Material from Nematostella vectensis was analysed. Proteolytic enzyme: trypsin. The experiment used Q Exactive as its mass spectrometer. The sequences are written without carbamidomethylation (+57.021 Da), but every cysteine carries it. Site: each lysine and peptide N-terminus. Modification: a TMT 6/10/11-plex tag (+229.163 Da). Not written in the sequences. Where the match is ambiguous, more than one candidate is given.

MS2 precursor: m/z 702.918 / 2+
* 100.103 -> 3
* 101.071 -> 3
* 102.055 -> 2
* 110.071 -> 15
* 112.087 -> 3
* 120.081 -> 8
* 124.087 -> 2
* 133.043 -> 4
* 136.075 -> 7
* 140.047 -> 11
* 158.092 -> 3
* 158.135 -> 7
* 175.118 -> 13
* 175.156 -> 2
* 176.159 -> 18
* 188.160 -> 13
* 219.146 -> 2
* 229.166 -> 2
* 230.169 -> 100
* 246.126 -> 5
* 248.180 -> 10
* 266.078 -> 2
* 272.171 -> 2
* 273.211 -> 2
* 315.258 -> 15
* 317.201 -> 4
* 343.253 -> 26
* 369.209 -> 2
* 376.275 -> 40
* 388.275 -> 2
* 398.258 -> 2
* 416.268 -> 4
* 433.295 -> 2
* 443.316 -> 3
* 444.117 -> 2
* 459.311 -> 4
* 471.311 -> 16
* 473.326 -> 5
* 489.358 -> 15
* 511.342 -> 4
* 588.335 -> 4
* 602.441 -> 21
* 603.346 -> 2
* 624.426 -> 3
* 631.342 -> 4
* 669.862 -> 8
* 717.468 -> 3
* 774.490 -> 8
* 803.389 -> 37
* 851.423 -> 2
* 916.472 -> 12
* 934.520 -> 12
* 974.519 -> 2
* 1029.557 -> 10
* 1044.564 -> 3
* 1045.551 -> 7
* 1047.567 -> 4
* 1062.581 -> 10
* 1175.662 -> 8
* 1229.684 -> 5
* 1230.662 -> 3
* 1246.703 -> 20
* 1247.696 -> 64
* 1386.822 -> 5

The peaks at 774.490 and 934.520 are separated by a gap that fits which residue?
Spacing 160.030 -> cysteine (C) with carbamidomethylation, residue mass 160.031.

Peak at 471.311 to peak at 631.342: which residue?
They sit 160.031 apart, and that matches cysteine (C) with carbamidomethylation (residue mass 160.031).

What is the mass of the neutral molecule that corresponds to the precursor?
With 1.00728 as the proton mass, (m/z − 1.00728) × 2 = 1403.821 Da.

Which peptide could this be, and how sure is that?
LQCGDILK
Chance of being right: 99%

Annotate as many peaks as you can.
mz,ion
376.28,y1
489.36,y2
602.44,y3
717.47,y4
774.49,y5
934.52,y6
1062.58,y7
343.25,b1
471.31,b2
631.34,b3
803.39,b5
916.47,b6
1029.56,b7
1044.56,y7-H2O
1045.55,y7-NH3
315.26,a1
443.32,a2
603.35,a3
101.07,Q immonium
133.04,C(cam) immonium
230.17,intact tag

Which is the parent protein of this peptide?
phosphoethanolamine N-methyltransferase (NEMVEDRAFT_v1g245654, A7SJF3), residues 120 to 127.

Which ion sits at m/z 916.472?
mz=916.472; ion=b6; description=the first 6 residues (LQCGDI), charge 1+

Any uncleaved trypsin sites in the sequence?
None were missed.